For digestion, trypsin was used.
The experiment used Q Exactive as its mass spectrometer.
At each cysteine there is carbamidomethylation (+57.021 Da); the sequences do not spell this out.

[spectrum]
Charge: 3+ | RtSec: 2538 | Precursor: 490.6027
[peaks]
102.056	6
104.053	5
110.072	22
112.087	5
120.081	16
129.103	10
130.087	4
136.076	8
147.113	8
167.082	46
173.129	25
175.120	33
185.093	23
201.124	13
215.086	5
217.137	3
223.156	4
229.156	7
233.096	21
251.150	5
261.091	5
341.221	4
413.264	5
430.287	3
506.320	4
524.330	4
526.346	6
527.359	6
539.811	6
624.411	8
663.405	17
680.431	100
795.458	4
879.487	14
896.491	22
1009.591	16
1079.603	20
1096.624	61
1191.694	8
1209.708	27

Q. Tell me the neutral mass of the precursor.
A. The calculation (m/z − 1.00728) × 3 returns 1468.786 Da.

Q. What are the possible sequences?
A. EMLSLTDHLVRR
Confidence: high
Could also be: none close

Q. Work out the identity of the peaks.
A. 175.120 -> y(1); 430.287 -> y(3); 680.431 -> y(5); 795.458 -> y(6); 1009.591 -> y(8); 1096.624 -> y(9); 1209.708 -> y(10); 261.091 -> b(2); 413.264 -> y(3)-NH3; 526.346 -> y(4)-NH3; 663.405 -> y(5)-NH3; 879.487 -> y(7)-NH3; 1079.603 -> y(9)-NH3; 539.811 -> y(9)-H2O²⁺; 1191.694 -> y(10)-H2O; 102.056 -> a(1); 233.096 -> a(2); 173.129 -> int. LS-CO; 201.124 -> int. LS; 223.156 -> int. HL-CO; 251.150 -> int. HL; 506.320 -> int. HLVR; 104.053 -> immonium M; 110.072 -> immonium H; 112.087 -> immonium R-NH3

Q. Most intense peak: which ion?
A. The peak at m/z 680.431 comes from y(5), that is, the last 5 residues (HLVRR), charge 1+.

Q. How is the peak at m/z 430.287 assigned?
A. m/z 430.287: y(3), the last 3 residues (VRR), charge 1+.

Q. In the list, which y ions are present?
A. y1, y3, y5, y6, y8, y9 and y10.

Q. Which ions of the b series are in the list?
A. b2.